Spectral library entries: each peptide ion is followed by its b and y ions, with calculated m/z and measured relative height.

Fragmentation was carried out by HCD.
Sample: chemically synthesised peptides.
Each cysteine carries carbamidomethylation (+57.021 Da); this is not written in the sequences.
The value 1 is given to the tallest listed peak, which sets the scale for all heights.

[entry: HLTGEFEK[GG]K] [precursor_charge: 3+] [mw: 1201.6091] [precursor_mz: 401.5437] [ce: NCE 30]
147.113 : 0.250 <y1>
251.150 : 0.750 <b2>
333.184 : 0.050 <y4 2+>
352.198 : 0.130 <b3>
389.251 : 0.330 <y2>
409.219 : 0.600 <b4>
518.293 : 0.280 <y3>
538.262 : 1.000 <b5>
665.362 : 0.210 <y4>
685.330 : 0.160 <b6>
794.404 : 0.070 <y5>
814.373 : 0.100 <b7>

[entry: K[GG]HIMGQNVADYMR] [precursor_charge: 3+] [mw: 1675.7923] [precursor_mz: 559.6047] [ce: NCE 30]
175.119 : 0.070 <y1>
306.159 : 0.040 <y2>
380.204 : 0.060 <b2>
405.208 : 0.070 <b6 2+>
462.229 : 0.170 <b7 2+>
469.223 : 0.240 <y3>
493.288 : 0.050 <b3>
511.764 : 0.060 <b8 2+>
584.250 : 0.320 <y4>
624.329 : 0.080 <b4>
655.287 : 1.000 <y5>
681.350 : 0.050 <b5>
754.355 : 0.120 <y6>
809.409 : 0.160 <b6>
868.398 : 0.100 <y7>
923.452 : 0.230 <b7>
1022.520 : 0.010 <b8>

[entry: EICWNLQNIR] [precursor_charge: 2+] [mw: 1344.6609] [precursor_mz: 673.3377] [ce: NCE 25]
175.119 : 0.240 <y1>
243.134 : 0.180 <b2>
288.203 : 0.160 <y2>
402.246 : 0.430 <y3>
403.165 : 0.310 <b3>
472.259 : 0.060 <y7 2+>
530.305 : 0.690 <y4>
552.274 : 1.000 <y8 2+>
589.244 : 0.030 <b4>
608.816 : 0.030 <y9 2+>
643.389 : 0.510 <y5>
703.287 : 0.040 <b5>
757.432 : 0.990 <y6>
816.371 : 0.040 <b6>
943.511 : 0.740 <y7>
1103.542 : 0.520 <y8>

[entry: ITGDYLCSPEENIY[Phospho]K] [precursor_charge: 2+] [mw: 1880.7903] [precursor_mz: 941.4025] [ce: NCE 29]
215.139 : 0.210 <b2>
387.187 : 0.120 <b4>
390.142 : 0.210 <y2>
550.251 : 0.450 <b5>
617.269 : 0.180 <y4>
746.312 : 0.130 <y5>
972.407 : 0.790 <y7>
1059.439 : 1.000 <y8>
1219.470 : 0.880 <y9>
1332.554 : 0.600 <y10>
1495.617 : 0.140 <y11>
1667.666 : 0.190 <y13>

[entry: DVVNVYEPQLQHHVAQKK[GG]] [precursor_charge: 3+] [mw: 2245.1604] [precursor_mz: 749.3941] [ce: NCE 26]
215.103 : 0.270 <b2>
261.156 : 0.040 <y1>
314.171 : 0.090 <b3>
389.251 : 0.040 <y2>
428.214 : 0.170 <b4>
517.309 : 0.020 <y3>
527.282 : 0.120 <b5>
588.346 : 0.030 <y4>
687.415 : 0.020 <y5>
714.397 : 0.570 <y11 2+>
778.918 : 0.160 <y12 2+>
819.388 : 0.020 <b7>
824.474 : 0.030 <y6>
860.450 : 1.000 <y13 2+>
865.436 : 0.020 <b15 2+>
909.984 : 0.250 <y14 2+>
961.533 : 0.030 <y7>
967.006 : 0.500 <y15 2+>
1016.540 : 0.130 <y16 2+>

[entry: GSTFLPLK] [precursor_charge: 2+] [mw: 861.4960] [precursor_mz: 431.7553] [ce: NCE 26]
145.061 : 0.130 <b2>
147.113 : 0.210 <y1>
246.108 : 0.010 <b3>
260.197 : 0.060 <y2>
309.205 : 0.120 <y5 2+>
357.250 : 1.000 <y3>
359.729 : 0.110 <y6 2+>
393.177 : 0.020 <b4>
470.334 : 0.720 <y4>
617.402 : 0.790 <y5>
718.450 : 0.390 <y6>

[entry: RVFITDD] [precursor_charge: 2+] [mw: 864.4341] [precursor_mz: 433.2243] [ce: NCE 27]
134.045 : 0.570 <y1>
249.072 : 0.770 <y2>
256.177 : 0.050 <b2>
309.192 : 0.050 <b5 2+>
350.119 : 0.180 <y3>
403.245 : 0.560 <b3>
516.329 : 1.000 <b4>
617.377 : 0.750 <b5>
732.404 : 0.780 <b6>

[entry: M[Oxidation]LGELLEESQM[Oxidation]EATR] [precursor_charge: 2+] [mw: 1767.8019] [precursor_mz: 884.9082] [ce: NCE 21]
175.119 : 0.182 <y1>
261.127 : 0.364 <b2>
276.167 : 0.273 <y2>
347.204 : 0.273 <y3>
447.191 : 0.545 <b4>
476.246 : 0.182 <y4>
560.275 : 0.636 <b5>
623.282 : 0.182 <y5>
673.359 : 0.636 <b6>
751.340 : 0.182 <y6>
754.849 : 0.273 <y13 2+>
802.401 : 0.364 <b7>
838.372 : 0.636 <y7>
931.444 : 0.364 <b8>
967.415 : 0.636 <y8>
1018.476 : 0.091 <b9>
1096.458 : 1.000 <y9>
1209.542 : 0.727 <y10>
1322.626 : 0.364 <y11>
1508.690 : 0.273 <y13>

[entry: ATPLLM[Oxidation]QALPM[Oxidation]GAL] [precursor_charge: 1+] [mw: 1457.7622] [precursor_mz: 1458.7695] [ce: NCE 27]
383.229 : 0.020 <b4>
496.313 : 0.040 <b5>
504.249 : 0.650 <y5>
617.333 : 0.170 <y6>
643.348 : 0.060 <b6>
688.370 : 0.020 <y7>
771.407 : 0.120 <b7>
816.428 : 0.040 <y8>
842.444 : 0.440 <b8>
955.528 : 1.000 <b9>
963.464 : 0.050 <y9>
1052.581 : 0.020 <b10>
1076.548 : 0.020 <y10>
1199.616 : 0.040 <b11>
1256.638 : 0.020 <b12>
1286.685 : 0.140 <y12>
1327.675 : 0.070 <b13>

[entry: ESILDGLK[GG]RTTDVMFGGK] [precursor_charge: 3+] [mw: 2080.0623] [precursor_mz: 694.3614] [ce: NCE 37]
147.113 : 0.270 <y1>
204.134 : 0.430 <y2>
217.082 : 0.390 <b2>
261.156 : 0.960 <y3>
330.166 : 0.110 <b3>
408.224 : 0.820 <y4>
539.265 : 0.370 <y5>
556.282 : 0.040 <y10 2+>
638.333 : 0.300 <y6>
677.351 : 0.160 <y11 2+>
733.893 : 0.180 <y12 2+>
753.360 : 0.080 <y7>
762.404 : 0.950 <y13 2+>
819.917 : 1.000 <y14 2+>
854.408 : 0.070 <y8>
876.459 : 0.710 <y15 2+>
933.001 : 0.080 <y16 2+>
955.455 : 0.070 <y9>
976.517 : 0.040 <y17 2+>
1111.556 : 0.050 <y10>
1227.669 : 0.050 <b10>
1353.694 : 0.040 <y11>